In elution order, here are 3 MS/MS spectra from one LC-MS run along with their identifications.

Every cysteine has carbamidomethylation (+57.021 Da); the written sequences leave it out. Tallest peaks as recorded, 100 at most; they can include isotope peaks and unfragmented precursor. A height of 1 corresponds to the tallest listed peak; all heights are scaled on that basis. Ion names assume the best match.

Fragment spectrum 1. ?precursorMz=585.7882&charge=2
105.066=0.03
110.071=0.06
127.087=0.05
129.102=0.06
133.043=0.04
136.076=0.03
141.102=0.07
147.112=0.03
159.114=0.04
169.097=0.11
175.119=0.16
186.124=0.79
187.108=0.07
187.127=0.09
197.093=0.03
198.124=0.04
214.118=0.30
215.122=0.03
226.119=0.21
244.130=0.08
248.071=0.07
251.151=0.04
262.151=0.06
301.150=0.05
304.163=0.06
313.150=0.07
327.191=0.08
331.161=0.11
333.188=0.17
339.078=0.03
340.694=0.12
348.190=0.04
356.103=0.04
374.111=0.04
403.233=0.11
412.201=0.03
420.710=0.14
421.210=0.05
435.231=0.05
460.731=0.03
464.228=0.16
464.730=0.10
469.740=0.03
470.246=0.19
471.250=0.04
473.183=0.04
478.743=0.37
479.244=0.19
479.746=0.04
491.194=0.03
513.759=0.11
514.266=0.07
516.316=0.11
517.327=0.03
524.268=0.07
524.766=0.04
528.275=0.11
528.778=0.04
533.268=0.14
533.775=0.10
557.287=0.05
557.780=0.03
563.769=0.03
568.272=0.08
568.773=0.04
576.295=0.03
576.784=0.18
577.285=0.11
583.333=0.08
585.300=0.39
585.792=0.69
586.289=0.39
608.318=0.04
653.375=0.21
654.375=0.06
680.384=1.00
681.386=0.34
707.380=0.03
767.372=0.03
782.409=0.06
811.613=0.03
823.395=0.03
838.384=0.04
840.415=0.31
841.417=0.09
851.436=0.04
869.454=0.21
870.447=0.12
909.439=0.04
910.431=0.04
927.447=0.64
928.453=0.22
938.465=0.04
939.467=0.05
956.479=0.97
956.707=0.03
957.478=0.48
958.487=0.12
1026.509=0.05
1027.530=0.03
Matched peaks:
  175.119 y1
  262.151 y2
  333.188 y3
  470.246 y4
  583.333 y5
  680.384 y6
  340.694 y6(2+)
  840.415 y7
  420.710 y7(2+)
  927.447 y8
  464.228 y8(2+)
  1026.509 y9
  513.759 y9(2+)
  244.130 b3
  331.161 b4
  491.194 b5
  838.384 b8
  823.395 y7-NH3
  412.201 y7-NH3(2+)
  910.431 y8-NH3
  226.119 b3-H2O
  313.150 b4-H2O
  473.183 b5-H2O
  576.784 precursor-H2O(2+)
  585.792 precursor(2+)
  159.114 SV-CO internal
  169.097 SV-H2O internal
  187.108 SV internal
  248.071 SC internal
  251.151 LH internal
  110.071 Imm-H
  133.043 Imm-C(cam)
  421.210 y7(2+) iso1
  464.730 y8(2+) iso1
  471.250 y4 iso1
  577.285 precursor-H2O(2+) iso1
  586.289 precursor(2+) iso1
  681.386 y6 iso1
  841.417 y7 iso1
  928.453 y8 iso1
Peptide candidates:
* GSVSCPLHASR - confident
Modified residues: only the fixed ones
Error: +0.6 ppm
Stretches of unproven order: G1-S2

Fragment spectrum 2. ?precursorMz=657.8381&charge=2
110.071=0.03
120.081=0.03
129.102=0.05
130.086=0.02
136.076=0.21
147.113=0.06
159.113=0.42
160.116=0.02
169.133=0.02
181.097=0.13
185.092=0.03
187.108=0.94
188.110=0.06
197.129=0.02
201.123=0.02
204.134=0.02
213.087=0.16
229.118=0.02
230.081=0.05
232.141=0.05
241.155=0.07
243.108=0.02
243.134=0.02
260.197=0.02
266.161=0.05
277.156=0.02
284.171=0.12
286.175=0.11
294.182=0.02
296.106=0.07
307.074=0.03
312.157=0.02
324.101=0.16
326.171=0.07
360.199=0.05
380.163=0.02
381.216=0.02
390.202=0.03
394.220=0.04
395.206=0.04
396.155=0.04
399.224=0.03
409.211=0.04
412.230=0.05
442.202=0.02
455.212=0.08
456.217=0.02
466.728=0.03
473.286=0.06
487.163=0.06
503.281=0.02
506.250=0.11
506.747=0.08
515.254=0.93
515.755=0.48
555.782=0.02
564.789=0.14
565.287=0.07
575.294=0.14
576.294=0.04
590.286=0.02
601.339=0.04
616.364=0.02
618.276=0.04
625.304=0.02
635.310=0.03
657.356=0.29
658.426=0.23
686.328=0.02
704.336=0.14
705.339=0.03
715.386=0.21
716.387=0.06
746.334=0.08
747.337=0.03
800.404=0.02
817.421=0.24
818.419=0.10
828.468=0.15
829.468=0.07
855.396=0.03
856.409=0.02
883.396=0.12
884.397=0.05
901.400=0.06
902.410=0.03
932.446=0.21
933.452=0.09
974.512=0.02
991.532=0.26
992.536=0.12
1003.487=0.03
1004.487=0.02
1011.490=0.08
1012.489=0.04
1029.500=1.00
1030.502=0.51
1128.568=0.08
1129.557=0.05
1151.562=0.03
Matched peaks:
  147.113 y1
  284.171 y2
  412.230 y3
  575.294 y4
  704.336 y5
  817.421 y6
  409.211 y6(2+)
  932.446 y7
  466.728 y7(2+)
  1029.500 y8
  515.254 y8(2+)
  1128.568 y9
  564.789 y9(2+)
  187.108 b2
  286.175 b3
  129.102 y1-H2O
  130.086 y1-NH3
  266.161 y2-H2O
  394.220 y3-H2O
  395.206 y3-NH3
  686.328 y5-H2O
  1011.490 y8-H2O
  506.250 y8-H2O(2+)
  555.782 y9-H2O(2+)
  159.113 a2
  169.133 VP-CO internal
  185.092 PD-CO internal
  197.129 VP internal
  201.123 DL-CO internal
  213.087 PD internal
  229.118 DL internal
  243.134 LE internal
  312.157 VPD internal
  326.171 PDL internal
  455.212 PDLE internal
  618.276 PDLEY internal
  746.334 PDLEYQ internal
  110.071 Imm-H
  136.076 Imm-Y
  160.116 a2 iso1
  188.110 b2 iso1
  456.217 PDLE internal iso1
  506.747 y8-H2O(2+) iso1
  515.755 y8(2+) iso1
  565.287 y9(2+) iso1
  576.294 y4 iso1
  705.339 y5 iso1
  747.337 PDLEYQ internal iso1
  818.419 y6 iso1
  933.452 y7 iso1
  1012.489 y8-H2O iso1
  1030.502 y8 iso1
Peptide candidates:
* SVVPDLEYQHK - confident
Modified residues: none
Error: +0.1 ppm
Stretches of unproven order: S1-V2

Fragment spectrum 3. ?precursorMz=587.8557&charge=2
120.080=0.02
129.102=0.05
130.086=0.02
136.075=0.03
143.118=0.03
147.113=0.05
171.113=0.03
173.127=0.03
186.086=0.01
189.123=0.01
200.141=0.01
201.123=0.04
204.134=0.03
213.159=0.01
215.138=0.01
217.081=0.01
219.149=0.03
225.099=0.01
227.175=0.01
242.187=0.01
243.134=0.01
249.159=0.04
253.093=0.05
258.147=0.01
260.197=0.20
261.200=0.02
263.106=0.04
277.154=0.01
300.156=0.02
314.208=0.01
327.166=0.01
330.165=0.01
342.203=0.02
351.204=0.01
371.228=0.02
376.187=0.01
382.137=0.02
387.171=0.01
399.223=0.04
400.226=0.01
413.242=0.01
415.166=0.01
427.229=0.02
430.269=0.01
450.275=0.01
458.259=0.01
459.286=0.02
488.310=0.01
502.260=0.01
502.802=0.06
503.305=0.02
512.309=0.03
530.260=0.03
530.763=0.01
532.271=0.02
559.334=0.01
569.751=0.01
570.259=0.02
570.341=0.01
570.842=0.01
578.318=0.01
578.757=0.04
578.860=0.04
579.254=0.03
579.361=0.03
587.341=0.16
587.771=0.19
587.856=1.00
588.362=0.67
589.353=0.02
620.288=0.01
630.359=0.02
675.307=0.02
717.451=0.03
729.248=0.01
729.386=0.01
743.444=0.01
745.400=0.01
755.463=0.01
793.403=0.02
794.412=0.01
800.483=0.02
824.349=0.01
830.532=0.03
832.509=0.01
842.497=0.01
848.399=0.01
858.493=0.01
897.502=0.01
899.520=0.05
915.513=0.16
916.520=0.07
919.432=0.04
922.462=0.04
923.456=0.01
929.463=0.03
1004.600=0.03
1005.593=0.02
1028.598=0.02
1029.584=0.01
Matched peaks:
  147.113 y1
  260.197 y2
  488.310 y4
  717.451 y6
  830.532 y7
  459.286 y8(2+)
  1004.600 y9
  502.802 y9(2+)
  171.113 b2
  258.147 b3
  458.259 b5
  800.483 b8
  915.513 b9
  1028.598 b10
  129.102 y1-H2O
  130.086 y1-NH3
  242.187 y2-H2O
  450.275 y8-H2O(2+)
  327.166 b4-H2O
  897.502 b9-H2O
  143.118 a2
  430.269 a5
  587.856 precursor(2+)
  330.165 TLD internal
  342.203 LDL internal
  261.200 y2 iso1
  503.305 y9(2+) iso1
  588.362 precursor(2+) iso1
  916.520 b9 iso1
Peptide candidates:
* GLSSLKTLDLK - confident
Modified residues: none
Error: -0.0 ppm
Stretches of unproven order: G1-L2, K6-T7

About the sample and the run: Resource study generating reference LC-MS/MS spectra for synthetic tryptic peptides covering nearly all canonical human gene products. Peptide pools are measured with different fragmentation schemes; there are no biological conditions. Sample details: run type: standard. The fragments were produced by HCD. Origin: chemical peptide synthesis.